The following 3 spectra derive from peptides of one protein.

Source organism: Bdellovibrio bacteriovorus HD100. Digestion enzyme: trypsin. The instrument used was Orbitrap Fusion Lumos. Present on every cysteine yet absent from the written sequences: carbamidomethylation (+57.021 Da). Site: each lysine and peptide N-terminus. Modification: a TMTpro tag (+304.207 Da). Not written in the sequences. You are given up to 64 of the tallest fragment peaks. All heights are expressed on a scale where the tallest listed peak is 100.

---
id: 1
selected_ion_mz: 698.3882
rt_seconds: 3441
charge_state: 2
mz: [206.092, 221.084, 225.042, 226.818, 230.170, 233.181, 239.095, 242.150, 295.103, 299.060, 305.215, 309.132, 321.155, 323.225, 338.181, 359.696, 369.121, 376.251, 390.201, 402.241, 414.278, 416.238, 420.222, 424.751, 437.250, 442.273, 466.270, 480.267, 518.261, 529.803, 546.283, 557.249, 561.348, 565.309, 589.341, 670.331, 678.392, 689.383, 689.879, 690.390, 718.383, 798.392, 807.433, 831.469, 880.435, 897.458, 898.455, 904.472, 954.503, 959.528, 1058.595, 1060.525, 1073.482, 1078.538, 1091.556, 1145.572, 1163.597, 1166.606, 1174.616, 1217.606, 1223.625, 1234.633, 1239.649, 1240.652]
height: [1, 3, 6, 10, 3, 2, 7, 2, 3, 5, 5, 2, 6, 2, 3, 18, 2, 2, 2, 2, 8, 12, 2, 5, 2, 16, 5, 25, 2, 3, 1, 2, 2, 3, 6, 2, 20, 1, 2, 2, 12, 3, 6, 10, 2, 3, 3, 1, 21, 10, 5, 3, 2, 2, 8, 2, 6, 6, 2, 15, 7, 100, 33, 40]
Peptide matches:
* HFELQVYR (prob. 0.99)
Fragment annotation:
y2: 338.18
y3: 437.25
y4: 565.31
y5: 678.39
y6: 807.43
y7: 954.50
b1: 442.27
b2: 589.34
b3: 718.38
b4: 831.47
b4++: 416.24
b5: 959.53
b5++: 480.27
b6: 1058.60
b6++: 529.80
y2-NH3: 321.16
y3-NH3: 420.22
a1: 414.28
a2: 561.35
a3: 690.39
precursor-H2O++: 689.38
precursor-NH3++: 689.88
internal-FEL: 390.20
internal-FELQ: 518.26
cleaved tag: 305.22

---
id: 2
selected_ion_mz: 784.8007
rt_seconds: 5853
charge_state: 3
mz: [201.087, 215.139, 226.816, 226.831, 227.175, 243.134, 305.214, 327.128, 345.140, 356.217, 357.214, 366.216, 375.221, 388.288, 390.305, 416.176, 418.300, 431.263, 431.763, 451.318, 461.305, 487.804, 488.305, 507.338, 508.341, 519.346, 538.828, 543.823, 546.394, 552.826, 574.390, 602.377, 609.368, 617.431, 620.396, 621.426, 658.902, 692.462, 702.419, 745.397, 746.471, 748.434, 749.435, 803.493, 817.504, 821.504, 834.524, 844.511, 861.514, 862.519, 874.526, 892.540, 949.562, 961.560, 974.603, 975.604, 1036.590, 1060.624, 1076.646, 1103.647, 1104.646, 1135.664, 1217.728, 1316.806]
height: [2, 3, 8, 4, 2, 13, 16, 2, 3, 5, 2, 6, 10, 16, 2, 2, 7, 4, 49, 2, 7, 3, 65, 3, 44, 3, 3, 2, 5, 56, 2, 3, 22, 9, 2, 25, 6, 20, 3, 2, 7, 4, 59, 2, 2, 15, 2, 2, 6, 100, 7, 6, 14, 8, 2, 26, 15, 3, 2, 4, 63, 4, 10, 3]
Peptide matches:
* ITTELIEIVSGAEALKG (prob. 0.99)
Fragment annotation:
y2: 508.34
y3: 621.43
y4: 692.46
y5: 821.50
y6: 892.54
y7: 949.56
y8: 1036.59
y9: 1135.66
b1: 418.30
b2: 519.35
b3: 620.40
b4: 749.44
b5: 862.52
b6: 975.60
b7: 1104.65
b8: 1217.73
b9: 1316.81
y5-H2O: 803.49
y6-H2O: 874.53
b3-H2O: 602.38
b5-H2O: 844.51
a1: 390.31
a5: 834.52
a7: 1076.65
internal-AE: 201.09
internal-EL-CO: 215.14
internal-LI: 227.18
internal-EL: 243.13
internal-SGAE: 345.14
internal-ELI: 356.22
internal-IVSG: 357.21
internal-LK: 546.39
internal-ALK: 617.43
internal-EALK: 746.47
cleaved tag: 305.21

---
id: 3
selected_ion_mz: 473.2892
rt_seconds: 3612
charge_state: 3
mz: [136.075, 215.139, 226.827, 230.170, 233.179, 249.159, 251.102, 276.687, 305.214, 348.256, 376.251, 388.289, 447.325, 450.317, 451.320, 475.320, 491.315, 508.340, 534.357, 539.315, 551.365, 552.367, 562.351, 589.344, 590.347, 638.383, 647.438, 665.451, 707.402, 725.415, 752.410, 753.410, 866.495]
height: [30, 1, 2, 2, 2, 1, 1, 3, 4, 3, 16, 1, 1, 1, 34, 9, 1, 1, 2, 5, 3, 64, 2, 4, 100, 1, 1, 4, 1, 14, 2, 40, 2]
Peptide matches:
* AVDYITK (prob. 0.98)
Fragment annotation:
y1: 451.32
y2: 552.37
y2++: 276.69
y3: 665.45
b1: 376.25
b2: 475.32
b3: 590.35
b4: 753.41
b5: 866.50
y2-H2O: 534.36
y3-H2O: 647.44
a1: 348.26
a2: 447.33
a3: 562.35
a4: 725.42
internal-IT: 215.14
imm(Y): 136.08
cleaved tag: 305.21

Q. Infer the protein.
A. ATP synthase gamma chain (atpG, Q6MGM6).

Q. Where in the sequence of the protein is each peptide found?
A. AVDYITK (133-139), HFELQVYR (229-236), ITTELIEIVSGAEALKG (279-295).

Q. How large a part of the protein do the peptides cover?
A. Coverage by residue: 32 of 295 (11%).